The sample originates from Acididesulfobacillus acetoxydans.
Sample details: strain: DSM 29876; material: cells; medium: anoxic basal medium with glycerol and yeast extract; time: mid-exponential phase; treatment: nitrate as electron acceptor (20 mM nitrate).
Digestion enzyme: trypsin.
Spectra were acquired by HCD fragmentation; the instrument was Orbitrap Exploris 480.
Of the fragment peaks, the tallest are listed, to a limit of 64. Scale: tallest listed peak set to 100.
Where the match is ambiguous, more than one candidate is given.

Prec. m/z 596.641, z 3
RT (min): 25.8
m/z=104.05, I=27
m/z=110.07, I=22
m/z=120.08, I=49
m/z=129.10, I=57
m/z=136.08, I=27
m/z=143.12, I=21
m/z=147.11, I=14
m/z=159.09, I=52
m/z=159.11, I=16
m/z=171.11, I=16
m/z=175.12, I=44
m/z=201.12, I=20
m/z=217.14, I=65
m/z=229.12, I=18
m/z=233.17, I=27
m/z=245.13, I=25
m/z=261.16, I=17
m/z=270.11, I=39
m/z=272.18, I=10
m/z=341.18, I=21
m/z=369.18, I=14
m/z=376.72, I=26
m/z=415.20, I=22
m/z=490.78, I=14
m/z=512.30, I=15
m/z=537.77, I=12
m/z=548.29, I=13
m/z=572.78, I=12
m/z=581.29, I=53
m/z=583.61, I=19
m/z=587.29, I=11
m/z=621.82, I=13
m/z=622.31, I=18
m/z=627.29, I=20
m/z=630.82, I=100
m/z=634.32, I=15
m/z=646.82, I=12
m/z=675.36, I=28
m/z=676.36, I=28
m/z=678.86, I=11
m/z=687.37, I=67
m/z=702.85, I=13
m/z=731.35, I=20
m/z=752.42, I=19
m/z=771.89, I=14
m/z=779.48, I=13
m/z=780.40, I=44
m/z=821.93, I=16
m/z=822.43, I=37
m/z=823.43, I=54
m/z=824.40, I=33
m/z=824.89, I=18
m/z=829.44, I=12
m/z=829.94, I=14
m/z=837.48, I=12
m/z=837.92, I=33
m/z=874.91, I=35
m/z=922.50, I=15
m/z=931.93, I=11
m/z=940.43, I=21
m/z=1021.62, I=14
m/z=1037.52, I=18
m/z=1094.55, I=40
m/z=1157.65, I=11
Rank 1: LDWLVSAEEEERRR
Estimated confidence: high
Mods: none
Chemical formula: C76H122N24O26
Calculated mass: 1786.8962 Da
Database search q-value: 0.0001
Order not fixed by the main ion series: A7-R13
Ion assignments:
| m/z | ion |
|---|---|
| 159.09 | imm. W |
| 175.12 | y1 |
| 201.12 | a2 |
| 229.12 | b2 |
| 415.20 | b3 |
| 537.77 | y8++ |
| 572.78 | y9-NH3++ |
| 581.29 | y9++ |
| 621.82 | y10-H2O++ |
| 622.31 | y10-NH3++ |
| 630.82 | y10++ |
| 687.37 | y11++ |
| 771.89 | y12-NH3++ |
| 780.40 | y12++ |
| 837.92 | y13++ |